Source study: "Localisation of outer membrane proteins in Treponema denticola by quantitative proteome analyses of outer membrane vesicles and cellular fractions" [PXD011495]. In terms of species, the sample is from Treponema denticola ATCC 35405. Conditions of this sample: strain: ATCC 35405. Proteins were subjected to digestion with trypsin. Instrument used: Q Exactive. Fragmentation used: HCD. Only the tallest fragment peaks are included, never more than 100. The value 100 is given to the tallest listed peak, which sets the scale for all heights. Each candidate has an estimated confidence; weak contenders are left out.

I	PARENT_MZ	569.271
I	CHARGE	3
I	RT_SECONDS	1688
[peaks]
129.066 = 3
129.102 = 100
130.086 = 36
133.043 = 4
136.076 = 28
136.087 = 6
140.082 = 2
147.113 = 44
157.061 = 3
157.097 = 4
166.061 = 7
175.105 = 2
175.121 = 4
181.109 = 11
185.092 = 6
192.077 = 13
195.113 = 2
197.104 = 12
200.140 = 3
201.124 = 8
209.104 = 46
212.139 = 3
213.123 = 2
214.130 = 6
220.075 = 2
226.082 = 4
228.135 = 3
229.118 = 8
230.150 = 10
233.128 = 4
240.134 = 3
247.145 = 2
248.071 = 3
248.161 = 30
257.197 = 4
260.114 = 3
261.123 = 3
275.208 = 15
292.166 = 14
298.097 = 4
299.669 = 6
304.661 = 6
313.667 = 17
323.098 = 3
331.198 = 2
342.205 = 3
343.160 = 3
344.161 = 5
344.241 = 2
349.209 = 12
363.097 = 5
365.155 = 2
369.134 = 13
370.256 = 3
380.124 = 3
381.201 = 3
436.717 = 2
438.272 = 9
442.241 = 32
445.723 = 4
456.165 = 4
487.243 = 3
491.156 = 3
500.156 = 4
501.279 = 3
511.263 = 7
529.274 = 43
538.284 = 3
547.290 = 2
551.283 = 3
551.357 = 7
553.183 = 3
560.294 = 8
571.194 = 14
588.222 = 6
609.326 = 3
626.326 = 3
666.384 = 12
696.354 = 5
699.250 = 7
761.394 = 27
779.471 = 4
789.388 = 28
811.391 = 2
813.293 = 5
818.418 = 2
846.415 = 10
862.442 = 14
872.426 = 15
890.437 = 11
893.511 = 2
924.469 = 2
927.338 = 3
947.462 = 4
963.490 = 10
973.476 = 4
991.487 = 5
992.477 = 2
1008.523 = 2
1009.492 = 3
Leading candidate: AHC(+57.02)SDQNNLDLYKK
Match probability: 0.99
Monoisotopic mass: 1704.7890 Da
Intensity explained: 43%
Protein match: Phosphomevalonate dehydratase small subunit-like domain-containing protein (TDE_2206, Q73KL2)
Species: Treponema denticola
Order not fixed by the main ion series: A1-H2
Labelled peaks: y1-H2O (129.102) | y1-NH3 (130.086) | imm C(cam) (133.043) | imm Y (136.076) | y1 (147.113) | a2 (181.109) | b2 (209.104) | y2-H2O (257.197) | y2 (275.208) | internal LDL (342.205) | internal NLD (343.160) | internal C(+57.02)SD (363.097) | b3 (369.134) | y3 (438.272) | b4 (456.165) | internal C(+57.02)SDQ (491.156) | internal HC(+57.02)SD (500.156) | y4 (551.357) | b5-H2O (553.183) | b5 (571.194) | y5 (666.384) | b6 (699.250) | y6 (779.471) | b7 (813.293) | y7 (893.511) | b8 (927.338)